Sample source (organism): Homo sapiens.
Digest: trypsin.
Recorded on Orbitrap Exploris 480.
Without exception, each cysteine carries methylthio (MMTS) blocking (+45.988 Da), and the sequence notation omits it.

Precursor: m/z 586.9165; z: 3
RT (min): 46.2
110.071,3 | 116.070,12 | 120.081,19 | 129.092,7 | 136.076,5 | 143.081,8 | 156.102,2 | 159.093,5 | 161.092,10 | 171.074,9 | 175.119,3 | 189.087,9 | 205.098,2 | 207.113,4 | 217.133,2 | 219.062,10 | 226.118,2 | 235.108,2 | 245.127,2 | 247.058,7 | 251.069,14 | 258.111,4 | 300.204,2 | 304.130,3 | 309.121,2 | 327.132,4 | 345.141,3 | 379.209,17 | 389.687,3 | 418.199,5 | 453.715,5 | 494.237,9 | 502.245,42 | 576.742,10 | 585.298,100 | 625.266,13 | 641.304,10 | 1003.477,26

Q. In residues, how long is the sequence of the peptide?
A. The peptide is 16 residues long.

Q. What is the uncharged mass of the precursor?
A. (m/z − 1.00728) × 3 = 1757.728 Da.

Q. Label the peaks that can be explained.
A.
ion	m/z
y9++	502.245
y9	1003.477
F immonium	120.081
y3	379.209
y11++	625.266
y5	641.304
int. PC-CO	219.062
y10++	576.742
a2	161.092
b2-H2O	171.074
b2	189.087
y4	494.237
int. PC	247.058
y8++	453.715
y7++	418.199
int. SF-CO	207.113
b3-H2O	258.111
b4-H2O	345.141
H immonium	110.071
y6++	389.687
y1	175.119
int. GF	205.098
int. SF	235.108
int. FP-CO	217.133
int. FP	245.127
int. PAG	226.118

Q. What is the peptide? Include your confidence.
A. STSSFPCPAGHFN[Deamidated]GFR
Match confidence: near certain